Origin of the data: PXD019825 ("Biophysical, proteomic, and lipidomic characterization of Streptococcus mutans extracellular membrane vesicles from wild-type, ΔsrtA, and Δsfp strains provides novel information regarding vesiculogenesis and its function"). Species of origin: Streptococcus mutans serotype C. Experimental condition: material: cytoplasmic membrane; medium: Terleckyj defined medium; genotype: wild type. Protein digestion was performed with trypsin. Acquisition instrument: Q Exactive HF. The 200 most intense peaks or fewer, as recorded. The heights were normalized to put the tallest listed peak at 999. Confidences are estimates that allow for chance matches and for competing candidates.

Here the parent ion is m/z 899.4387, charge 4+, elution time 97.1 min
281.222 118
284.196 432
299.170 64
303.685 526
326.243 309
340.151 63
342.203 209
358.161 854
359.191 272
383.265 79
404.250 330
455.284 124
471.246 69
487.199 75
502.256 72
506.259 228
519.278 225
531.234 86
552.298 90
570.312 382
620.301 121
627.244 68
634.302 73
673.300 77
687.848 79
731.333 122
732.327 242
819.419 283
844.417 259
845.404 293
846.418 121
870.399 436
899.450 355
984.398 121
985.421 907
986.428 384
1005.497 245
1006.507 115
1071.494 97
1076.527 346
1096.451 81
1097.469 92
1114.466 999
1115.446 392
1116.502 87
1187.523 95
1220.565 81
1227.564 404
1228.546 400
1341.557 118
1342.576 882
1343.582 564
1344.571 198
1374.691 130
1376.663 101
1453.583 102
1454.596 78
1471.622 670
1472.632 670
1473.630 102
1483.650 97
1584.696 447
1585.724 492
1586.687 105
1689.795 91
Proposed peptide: VAIVTDTGGVDDKSFNQSAWEGLQAWGKDN[+0.9840]GLSK, 0.90
Molecular formula: C157H240N42O55 | Calculated monoisotopic mass: 3593.7274 Da | Error: -0.5 ppm | Backbone bonds with an ion: 10 of 33 | Protein match: BMP family protein (lpp, Q4U3W7) | Position in protein: 38-71 | Precursor neutral mass: 3593.726 Da
Fragment annotation:
* 284.196 = b3
* 383.265 = b4
* 404.250 = y4
* 502.256 = y5-NH3
* 519.278 = y5
* 634.302 = y6
* 687.848 = y13++
* 819.419 = y8
* 845.404 = y15++
* 1005.497 = y9
* 1006.507 = y9 13C
* 1071.494 = y30+++
* 1076.527 = y10
* 1374.691 = y13
* 1689.795 = y15